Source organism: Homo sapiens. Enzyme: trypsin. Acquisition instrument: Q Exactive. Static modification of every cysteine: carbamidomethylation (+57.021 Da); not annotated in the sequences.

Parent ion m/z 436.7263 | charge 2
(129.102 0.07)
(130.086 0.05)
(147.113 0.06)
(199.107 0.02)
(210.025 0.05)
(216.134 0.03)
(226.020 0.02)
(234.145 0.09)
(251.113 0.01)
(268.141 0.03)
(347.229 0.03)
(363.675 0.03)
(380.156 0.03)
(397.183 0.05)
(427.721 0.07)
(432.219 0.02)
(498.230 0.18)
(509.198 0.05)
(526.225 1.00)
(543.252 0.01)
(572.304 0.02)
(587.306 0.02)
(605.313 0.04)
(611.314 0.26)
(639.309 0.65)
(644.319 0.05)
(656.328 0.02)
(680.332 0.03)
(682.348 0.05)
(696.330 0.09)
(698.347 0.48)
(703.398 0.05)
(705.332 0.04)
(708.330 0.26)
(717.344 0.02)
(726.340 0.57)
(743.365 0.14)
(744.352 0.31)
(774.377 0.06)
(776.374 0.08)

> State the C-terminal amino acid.
K = lysine.

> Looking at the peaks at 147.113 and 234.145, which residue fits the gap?
Gap 87.032: serine (S), residue mass 87.032.

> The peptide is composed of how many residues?
The peptide is 7 residues long.

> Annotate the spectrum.
526.225 → b4+
639.309 → b5+
726.340 → b6+
698.347 → a6+
708.330 → b6-H2O+
611.314 → a5+
498.230 → a4+
234.145 → y2+
427.721 → prec-H2O++
129.102 → y1-H2O+
147.113 → y1+
509.198 → b4-NH3+
397.183 → b3+
130.086 → y1-NH3+
605.313 → y5+
268.141 → b2+
347.229 → y3+
216.134 → y2-H2O+
363.675 → b6++
380.156 → b3-NH3+
587.306 → y5-H2O+
251.113 → b2-NH3+

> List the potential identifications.
[-17.0265]-QREELSK (confidence 0.99)